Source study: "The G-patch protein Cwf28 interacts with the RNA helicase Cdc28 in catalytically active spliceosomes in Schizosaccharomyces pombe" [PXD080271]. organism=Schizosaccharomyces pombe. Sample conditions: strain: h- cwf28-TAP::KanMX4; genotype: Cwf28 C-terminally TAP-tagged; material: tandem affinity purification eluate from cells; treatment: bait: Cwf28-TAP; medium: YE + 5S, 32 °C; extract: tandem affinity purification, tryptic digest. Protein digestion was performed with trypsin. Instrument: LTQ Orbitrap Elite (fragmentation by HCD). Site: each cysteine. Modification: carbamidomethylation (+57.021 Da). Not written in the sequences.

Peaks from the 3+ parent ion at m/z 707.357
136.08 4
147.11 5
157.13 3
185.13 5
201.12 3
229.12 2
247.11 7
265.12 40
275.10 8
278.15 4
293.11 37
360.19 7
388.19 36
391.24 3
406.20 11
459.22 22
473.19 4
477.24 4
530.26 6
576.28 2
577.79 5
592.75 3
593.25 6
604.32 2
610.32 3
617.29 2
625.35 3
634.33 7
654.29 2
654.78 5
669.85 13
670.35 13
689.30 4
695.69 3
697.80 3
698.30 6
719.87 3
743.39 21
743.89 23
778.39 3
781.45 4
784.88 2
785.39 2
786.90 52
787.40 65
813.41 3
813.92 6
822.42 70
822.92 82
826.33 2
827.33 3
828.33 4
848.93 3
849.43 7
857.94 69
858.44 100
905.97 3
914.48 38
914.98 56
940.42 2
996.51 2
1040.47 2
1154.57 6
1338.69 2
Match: EYLAASFALSNGDRPHLMK
Assignment confidence: 99%
Cleavages seen: 13 of 18
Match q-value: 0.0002
Protein's organism: Schizosaccharomyces pombe
Explained peaks: y1+ = 147.11; y2+ = 278.15; y3+ = 391.24; y5+ = 625.35; y6+ = 781.45; y10+ = 1154.57; y10++ = 577.79; y11++ = 634.33; y12+ = 1338.69; y12++ = 669.85; y13++ = 743.39; y14++ = 786.90; y15++ = 822.42; y16++ = 857.94; y17++ = 914.48; b2+ = 293.11; b3+ = 406.20; b4+ = 477.24; y14-NH3++ = 778.39; y15-H2O++ = 813.41; y16-H2O++ = 848.93; y16-NH3++ = 849.43; y17-NH3++ = 905.97; b2-H2O+ = 275.10; b3-H2O+ = 388.19; b4-H2O+ = 459.22; b5-H2O+ = 530.26; b6-H2O+ = 617.29; a2+ = 265.12; int LA-CO = 157.13; int LA = 185.13; int LS = 201.12; Imm-Y = 136.08; y12++ isotope = 670.35; y13++ isotope = 743.89; y14++ isotope = 787.40; y15-H2O++ isotope = 813.92; y15++ isotope = 822.92; y16++ isotope = 858.44; y17++ isotope = 914.98